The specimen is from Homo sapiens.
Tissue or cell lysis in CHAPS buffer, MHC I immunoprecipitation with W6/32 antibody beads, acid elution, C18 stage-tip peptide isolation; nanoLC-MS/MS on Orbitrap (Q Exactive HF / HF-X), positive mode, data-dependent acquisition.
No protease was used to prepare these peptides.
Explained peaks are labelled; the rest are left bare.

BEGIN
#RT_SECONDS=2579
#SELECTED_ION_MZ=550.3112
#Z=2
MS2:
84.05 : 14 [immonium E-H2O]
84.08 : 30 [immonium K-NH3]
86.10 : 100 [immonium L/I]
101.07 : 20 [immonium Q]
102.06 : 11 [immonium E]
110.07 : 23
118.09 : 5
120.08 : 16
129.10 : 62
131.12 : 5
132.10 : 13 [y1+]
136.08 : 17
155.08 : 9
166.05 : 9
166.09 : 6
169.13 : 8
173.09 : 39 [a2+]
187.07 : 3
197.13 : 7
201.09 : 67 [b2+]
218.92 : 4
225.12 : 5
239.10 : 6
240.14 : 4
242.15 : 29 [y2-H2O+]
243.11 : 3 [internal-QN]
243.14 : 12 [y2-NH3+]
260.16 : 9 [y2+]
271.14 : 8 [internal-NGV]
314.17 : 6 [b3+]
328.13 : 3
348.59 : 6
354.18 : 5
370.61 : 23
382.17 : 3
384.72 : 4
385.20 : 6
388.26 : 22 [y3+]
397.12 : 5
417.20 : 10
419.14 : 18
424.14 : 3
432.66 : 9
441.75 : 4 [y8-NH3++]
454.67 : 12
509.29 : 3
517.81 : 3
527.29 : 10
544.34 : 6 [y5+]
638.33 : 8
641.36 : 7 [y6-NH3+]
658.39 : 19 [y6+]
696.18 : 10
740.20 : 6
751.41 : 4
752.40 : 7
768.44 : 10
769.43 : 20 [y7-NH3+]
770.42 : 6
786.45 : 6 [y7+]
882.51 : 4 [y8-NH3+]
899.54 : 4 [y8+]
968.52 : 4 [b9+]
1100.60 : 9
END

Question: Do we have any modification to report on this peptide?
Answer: No.

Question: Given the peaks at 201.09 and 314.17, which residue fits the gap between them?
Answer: Delta = 113.08; match: leucine or isoleucine (L/I) (residue mass 113.08).

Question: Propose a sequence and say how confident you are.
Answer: AEIQNGVKQI (0.99)

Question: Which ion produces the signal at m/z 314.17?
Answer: m/z 314.17 is assigned as b3+, that is, the first 3 residues (AEI), charge 1+.

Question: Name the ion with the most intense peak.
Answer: Ion: immonium L/I. m/z: 86.10. Corresponds to the immonium ion of leucine or isoleucine.

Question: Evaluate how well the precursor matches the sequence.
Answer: The calculated m/z comes out at 550.3089, for an error of +4.1 ppm.

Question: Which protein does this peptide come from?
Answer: Aminoacyl tRNA synthase complex-interacting multifunctional protein 1 (AIMP1, Q12904), residues 69 to 78.